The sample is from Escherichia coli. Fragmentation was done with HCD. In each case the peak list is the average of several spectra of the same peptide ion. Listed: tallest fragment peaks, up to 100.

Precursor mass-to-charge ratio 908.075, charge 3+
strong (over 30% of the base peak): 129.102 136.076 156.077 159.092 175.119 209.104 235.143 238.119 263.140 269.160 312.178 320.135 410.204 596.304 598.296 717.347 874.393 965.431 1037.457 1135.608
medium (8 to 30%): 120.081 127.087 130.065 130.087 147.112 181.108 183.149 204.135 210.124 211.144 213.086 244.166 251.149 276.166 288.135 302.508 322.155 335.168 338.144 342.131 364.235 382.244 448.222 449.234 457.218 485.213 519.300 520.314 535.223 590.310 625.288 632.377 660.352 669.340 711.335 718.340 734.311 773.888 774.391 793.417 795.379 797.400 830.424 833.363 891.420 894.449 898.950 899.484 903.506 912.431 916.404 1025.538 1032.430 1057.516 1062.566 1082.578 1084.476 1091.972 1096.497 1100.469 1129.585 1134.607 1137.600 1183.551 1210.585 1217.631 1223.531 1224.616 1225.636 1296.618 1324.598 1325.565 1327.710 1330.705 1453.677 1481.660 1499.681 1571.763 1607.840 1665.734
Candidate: YVFIHGPENPDETWYYDFHHR
P(correct): 99%
Modifications: none
Calculated monoisotopic mass: 2721.2037 Da
Backbone bonds with an ion: 14 of 20
Residues whose order the peaks leave open: Y1-V2, G6-N9, P10-E12
Fragment annotation:
175.119  y1
312.178  y2
449.234  y3
596.304  y4
711.335  y5
874.393  y6
1037.457  y7
1223.531  y8
1324.598  y9
1665.734  y12
833.363  y12(2+)
1100.469  y17(2+)
263.140  b2
410.204  b3
660.352  b5
1057.516  b9
1499.681  b13
1091.972  y17-NH3(2+)
1481.660  b13-H2O
916.404  b15-NH3(2+)
235.143  a2
342.131  internal PDE
120.081  Imm-F
136.076  Imm-Y
159.092  Imm-W